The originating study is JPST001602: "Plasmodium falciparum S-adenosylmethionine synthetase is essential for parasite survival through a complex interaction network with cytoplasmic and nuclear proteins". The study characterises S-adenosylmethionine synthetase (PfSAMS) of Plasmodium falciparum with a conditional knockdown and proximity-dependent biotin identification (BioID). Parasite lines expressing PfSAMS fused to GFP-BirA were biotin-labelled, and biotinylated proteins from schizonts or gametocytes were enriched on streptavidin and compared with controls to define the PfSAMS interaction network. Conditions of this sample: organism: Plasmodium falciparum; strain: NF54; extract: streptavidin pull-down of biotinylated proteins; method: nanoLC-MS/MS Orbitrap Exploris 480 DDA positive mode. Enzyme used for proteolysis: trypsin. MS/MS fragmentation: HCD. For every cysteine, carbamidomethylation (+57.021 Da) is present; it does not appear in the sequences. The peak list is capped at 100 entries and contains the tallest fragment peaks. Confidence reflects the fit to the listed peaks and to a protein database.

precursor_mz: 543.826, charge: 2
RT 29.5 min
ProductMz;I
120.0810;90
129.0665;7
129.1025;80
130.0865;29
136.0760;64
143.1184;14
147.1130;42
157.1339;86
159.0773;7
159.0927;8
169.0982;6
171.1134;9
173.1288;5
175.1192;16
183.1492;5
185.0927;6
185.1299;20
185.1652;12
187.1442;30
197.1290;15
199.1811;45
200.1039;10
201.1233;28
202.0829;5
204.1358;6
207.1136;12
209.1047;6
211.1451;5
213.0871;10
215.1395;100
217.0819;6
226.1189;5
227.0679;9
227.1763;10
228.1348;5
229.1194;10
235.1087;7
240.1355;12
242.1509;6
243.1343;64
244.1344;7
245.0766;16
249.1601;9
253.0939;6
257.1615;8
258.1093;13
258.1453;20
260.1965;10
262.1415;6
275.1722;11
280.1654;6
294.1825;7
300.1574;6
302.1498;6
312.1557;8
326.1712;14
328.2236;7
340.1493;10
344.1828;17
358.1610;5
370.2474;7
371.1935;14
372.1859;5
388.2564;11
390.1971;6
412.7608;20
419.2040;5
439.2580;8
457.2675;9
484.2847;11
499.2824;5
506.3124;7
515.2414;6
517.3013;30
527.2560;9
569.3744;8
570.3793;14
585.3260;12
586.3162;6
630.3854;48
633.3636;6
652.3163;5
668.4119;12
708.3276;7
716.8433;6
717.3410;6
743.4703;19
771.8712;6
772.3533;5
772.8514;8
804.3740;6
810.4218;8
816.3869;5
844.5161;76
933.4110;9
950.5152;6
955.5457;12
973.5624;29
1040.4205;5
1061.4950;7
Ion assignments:
129.10  y1-H2O
130.09  y1-NH3
147.11  y1
215.14  a2
243.13  b2
260.20  y2
326.17  b3-H2O
328.22  int TII
344.18  b3
370.25  y3-H2O
371.19  int IEQ
388.26  y3
439.26  b4-H2O
457.27  b4
499.28  y4-H2O
517.30  y4
630.39  y5
743.47  y6
810.42  b7-NH3
844.52  y7
955.55  y8-H2O
973.56  y8
Candidate peptides:
1) IETIIEQIK | 0.99
PTMs: none
Chemical formula: C49H87N11O16
Monoisotopic mass: 1085.6332 Da
Share of listed intensity explained: 40%
Backbone bonds with an ion: 8 of 8
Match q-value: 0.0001
Residues the ladder does not order: none